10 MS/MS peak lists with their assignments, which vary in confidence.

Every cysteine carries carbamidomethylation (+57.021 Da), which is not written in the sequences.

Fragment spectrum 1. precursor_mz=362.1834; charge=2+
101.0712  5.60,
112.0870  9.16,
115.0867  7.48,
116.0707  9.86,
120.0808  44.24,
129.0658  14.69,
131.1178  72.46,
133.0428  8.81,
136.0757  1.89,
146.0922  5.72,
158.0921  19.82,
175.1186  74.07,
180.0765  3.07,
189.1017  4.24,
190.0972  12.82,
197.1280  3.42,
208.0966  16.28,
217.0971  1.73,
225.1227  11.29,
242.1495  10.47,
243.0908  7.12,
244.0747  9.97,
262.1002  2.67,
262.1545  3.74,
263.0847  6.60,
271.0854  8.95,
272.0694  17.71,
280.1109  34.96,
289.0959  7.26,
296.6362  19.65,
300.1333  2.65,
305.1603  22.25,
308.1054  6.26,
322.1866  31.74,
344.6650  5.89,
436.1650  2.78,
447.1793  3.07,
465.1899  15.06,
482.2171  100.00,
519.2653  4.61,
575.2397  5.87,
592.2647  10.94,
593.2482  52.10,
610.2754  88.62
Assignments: nothing assigned
Peptide call: unknown

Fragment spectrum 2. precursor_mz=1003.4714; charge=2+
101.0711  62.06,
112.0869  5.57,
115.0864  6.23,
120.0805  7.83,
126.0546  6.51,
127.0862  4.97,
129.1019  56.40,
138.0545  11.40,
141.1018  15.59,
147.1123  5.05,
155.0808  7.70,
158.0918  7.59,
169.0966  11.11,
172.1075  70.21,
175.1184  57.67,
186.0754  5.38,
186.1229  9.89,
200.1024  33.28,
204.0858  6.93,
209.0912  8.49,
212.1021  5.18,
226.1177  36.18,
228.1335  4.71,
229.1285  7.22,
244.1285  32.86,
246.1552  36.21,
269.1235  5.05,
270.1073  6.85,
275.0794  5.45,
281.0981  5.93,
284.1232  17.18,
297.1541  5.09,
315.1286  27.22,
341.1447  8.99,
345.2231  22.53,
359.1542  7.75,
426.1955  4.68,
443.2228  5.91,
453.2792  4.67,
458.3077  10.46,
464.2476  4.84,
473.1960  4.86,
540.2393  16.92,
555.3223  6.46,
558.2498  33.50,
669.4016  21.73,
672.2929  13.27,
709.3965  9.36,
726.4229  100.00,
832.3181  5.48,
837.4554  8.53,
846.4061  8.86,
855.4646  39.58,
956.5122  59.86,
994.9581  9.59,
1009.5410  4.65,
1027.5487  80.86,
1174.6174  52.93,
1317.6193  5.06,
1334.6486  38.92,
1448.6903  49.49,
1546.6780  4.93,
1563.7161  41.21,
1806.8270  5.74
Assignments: nothing assigned
Peptide call: no reliable match

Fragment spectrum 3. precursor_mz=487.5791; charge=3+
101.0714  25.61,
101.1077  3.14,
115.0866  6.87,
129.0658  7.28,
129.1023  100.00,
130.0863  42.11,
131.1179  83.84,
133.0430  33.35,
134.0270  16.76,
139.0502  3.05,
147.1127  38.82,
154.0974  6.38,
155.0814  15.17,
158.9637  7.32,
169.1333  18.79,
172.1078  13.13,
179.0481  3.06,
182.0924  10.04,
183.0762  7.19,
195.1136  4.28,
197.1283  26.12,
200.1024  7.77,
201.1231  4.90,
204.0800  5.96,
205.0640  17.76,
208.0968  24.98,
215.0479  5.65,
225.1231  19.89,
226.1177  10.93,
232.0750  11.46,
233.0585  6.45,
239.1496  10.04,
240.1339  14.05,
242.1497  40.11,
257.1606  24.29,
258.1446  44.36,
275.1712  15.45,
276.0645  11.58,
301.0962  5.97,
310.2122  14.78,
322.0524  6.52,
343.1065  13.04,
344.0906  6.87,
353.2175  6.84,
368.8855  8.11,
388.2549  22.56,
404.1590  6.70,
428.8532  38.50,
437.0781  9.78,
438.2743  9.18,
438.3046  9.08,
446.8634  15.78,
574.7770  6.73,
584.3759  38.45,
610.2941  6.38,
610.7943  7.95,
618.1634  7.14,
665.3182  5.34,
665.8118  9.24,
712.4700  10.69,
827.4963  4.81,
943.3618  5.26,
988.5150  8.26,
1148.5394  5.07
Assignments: nothing assigned
Peptide call: no reliable match

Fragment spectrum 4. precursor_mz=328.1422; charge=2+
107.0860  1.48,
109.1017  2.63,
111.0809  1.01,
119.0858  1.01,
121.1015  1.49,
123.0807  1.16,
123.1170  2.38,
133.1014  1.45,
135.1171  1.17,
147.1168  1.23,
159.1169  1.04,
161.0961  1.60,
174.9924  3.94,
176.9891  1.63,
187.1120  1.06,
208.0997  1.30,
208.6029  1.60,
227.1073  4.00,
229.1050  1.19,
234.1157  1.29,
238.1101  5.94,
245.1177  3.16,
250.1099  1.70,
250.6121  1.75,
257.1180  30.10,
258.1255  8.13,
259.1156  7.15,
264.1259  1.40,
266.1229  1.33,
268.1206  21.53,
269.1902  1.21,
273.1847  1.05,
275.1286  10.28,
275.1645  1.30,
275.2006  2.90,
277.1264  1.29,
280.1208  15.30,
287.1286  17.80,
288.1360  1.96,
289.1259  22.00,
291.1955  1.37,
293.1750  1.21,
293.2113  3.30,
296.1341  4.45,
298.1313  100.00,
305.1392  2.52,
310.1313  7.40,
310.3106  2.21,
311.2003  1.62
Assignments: nothing assigned
Peptide call: unassigned

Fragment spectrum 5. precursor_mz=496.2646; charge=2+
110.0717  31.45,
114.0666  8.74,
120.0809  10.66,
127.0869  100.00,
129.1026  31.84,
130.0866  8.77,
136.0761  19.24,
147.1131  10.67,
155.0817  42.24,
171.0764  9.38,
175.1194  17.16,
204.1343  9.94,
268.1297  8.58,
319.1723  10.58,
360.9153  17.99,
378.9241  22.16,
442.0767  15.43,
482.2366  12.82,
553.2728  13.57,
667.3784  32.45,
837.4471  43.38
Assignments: nothing assigned
Peptide call: unassigned

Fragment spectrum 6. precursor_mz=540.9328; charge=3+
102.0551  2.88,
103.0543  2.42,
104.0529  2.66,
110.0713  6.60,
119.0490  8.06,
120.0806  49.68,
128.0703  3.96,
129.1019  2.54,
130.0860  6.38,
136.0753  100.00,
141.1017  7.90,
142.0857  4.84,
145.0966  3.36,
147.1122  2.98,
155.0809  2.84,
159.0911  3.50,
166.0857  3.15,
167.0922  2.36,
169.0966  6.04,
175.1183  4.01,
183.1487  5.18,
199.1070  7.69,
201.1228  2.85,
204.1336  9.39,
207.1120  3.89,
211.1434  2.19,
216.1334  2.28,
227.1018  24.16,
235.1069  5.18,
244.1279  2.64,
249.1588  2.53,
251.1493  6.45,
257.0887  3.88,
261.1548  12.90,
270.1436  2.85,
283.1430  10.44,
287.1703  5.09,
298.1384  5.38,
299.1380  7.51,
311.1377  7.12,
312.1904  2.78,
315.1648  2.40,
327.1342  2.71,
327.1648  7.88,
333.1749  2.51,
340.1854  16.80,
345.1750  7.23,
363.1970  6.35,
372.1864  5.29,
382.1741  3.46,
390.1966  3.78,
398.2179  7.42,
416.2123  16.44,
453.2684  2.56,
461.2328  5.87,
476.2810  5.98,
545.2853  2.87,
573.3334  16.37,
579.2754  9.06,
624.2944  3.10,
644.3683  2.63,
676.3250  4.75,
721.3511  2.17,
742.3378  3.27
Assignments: nothing assigned
Peptide call: no peptide assigned

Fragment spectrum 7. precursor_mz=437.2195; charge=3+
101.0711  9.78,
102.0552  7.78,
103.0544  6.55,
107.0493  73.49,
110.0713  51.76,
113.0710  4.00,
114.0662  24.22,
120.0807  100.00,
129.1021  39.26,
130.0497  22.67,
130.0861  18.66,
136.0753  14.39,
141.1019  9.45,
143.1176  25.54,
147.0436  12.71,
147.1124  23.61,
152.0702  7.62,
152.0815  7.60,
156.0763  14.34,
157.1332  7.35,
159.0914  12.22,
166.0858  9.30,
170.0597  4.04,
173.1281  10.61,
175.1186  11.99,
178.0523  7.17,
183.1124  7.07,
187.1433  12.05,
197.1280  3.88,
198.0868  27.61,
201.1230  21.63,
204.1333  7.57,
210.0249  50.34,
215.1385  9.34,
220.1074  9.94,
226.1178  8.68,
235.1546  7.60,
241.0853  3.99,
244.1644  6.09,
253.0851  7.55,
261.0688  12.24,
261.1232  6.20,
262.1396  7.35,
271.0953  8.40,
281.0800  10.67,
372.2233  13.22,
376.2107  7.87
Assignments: nothing assigned
Peptide call: unknown

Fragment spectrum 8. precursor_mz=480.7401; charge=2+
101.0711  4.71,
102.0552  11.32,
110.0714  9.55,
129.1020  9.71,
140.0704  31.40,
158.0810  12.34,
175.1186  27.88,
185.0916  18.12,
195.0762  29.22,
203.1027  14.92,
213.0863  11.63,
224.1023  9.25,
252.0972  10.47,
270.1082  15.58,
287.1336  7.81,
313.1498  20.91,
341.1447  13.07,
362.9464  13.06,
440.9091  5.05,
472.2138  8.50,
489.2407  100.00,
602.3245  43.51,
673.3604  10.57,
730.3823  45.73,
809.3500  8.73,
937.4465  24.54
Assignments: 175.1186 [y1 +R], 489.2407 [y4 +GQE], 602.3245 [y5 +I], 673.3604 [y6 +A], 730.3823 [y7 +G], 287.1336 [y2-NH3], 472.2138 [y4-NH3], 213.0863 [b2-H2O], 270.1082 [b3-H2O], 341.1447 [b4-H2O], 102.0552 [a1], 203.1027 [a2], 101.0711 [imm(Q)]
Peptide call: ETGAIGQER
Match confidence: 98%
Intensity explained: 61%

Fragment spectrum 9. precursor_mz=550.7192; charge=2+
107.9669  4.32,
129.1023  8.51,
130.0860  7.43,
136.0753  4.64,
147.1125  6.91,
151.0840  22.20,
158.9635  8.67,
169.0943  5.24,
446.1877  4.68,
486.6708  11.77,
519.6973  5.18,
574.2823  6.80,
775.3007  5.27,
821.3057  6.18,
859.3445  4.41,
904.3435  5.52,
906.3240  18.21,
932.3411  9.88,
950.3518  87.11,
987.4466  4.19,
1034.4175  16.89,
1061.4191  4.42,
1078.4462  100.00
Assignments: nothing assigned
Peptide call: unknown

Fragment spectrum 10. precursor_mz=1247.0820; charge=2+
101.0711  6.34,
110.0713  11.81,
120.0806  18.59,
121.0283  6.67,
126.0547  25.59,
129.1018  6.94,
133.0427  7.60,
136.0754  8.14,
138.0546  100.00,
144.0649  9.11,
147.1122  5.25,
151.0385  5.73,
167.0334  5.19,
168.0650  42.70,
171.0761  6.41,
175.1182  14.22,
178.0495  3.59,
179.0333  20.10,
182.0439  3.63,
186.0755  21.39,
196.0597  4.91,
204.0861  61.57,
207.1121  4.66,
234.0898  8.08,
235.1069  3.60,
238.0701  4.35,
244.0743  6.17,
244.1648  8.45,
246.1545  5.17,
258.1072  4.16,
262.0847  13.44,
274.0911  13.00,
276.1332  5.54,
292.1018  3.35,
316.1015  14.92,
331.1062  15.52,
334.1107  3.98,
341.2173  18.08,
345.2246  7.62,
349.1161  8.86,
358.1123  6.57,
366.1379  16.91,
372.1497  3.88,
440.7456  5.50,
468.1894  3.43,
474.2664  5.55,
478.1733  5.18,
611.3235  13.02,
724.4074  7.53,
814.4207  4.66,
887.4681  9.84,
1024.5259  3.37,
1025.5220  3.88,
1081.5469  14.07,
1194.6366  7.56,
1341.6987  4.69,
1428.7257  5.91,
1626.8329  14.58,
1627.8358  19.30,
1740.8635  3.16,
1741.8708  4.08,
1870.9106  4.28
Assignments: nothing assigned
Peptide call: unassigned

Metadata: Sample source (organism): Rattus norvegicus. Enzyme used for proteolysis: trypsin.